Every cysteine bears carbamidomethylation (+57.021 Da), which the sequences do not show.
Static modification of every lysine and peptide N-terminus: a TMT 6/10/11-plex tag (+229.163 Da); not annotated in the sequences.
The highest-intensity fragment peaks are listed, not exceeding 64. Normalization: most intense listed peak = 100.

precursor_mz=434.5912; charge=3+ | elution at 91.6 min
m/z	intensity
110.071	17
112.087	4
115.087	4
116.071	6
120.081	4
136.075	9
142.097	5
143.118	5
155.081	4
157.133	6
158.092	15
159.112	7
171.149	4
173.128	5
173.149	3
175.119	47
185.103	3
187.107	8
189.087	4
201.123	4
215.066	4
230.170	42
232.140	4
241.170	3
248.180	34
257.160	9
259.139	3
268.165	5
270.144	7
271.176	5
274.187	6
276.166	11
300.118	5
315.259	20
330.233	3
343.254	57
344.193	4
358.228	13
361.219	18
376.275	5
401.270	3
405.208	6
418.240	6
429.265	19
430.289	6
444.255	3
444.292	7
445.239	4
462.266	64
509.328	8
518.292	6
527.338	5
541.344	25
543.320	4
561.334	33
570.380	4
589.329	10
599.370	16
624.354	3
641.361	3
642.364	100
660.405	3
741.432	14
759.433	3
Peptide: LPSDVVTSVR 99%
PTMs: only the fixed ones
Elemental formula: C54[13C]4H101N14[15N]O18
Calculated mass: 1300.7554 Da
Mass error: -2.7 ppm
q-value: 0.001
Source protein: Ornithine aminotransferase, mitochondrial (Oat, P29758)
Residues: 363-372
Precursor neutral mass: 1300.752 Da
Residues the ladder does not order: P2-S3
Peak identities:
110.071	17	?
112.087	4	imm. R-NH3
115.087	4	?
116.071	6	?
120.081	4	?
136.075	9	?
142.097	5	?
143.118	5	?
155.081	4	?
157.133	6	?
158.092	15	y1-NH3
159.112	7	int. SV-CO
171.149	4	?
173.128	5	int. VT-CO
173.149	3	?
175.119	47	y1
185.103	3	?
187.107	8	int. SV
189.087	4	int. TS
201.123	4	int. VT
215.066	4	?
230.170	42	cleaved tag
232.140	4	?
241.170	3	?
248.180	34	?
257.160	9	y2-NH3
259.139	3	?
268.165	5	?
270.144	7	?
271.176	5	?
274.187	6	y2
276.166	11	?
300.118	5	int. PSD
315.259	20	a1
330.233	3	?
343.254	57	b1
344.193	4	y3-NH3
358.228	13	?
361.219	18	y3
376.275	5	?
401.270	3	?
405.208	6	?
418.240	6	?
429.265	19	?
430.289	6	?
444.255	3	y4-H2O
444.292	7	?
445.239	4	y4-NH3
462.266	64	y4
509.328	8	b3-H2O
518.292	6	?
527.338	5	b3
541.344	25	?
543.320	4	y5-H2O
561.334	33	y5
570.380	4	?
589.329	10	?
599.370	16	?
624.354	3	b4-H2O
641.361	3	?
642.364	100	b4
660.405	3	y6
741.432	14	b5
759.433	3	?
Further peaks fit a co-eluting peptide: QAIGIALETR, charge 3, m/z 434.26; its peaks: 276.166 is y2, 405.208 is y3, 429.265 is b2, 518.292 is y4, 589.329 is y5, 599.370 is b4, 759.433 is y7

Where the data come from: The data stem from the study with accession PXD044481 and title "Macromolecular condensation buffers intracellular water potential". Sampled organism(s): Mus musculus. Primary mouse lung fibroblasts were adapted for two weeks to different temperatures and medium osmolarities to study proteome and phosphoproteome adaptation to changes in water potential. Ten samples (five conditions in duplicate) were TMT-labelled, pooled and fractionated. Conditions of this sample: material: primary lung fibroblasts; tmt channels: control, hypoosmotic, hyperosmotic, low temperature, high temperature (duplicates) mixed in one run. The protein sample was treated with trypsin for digestion. Recorded with HCD fragmentation (instrument: Q Exactive).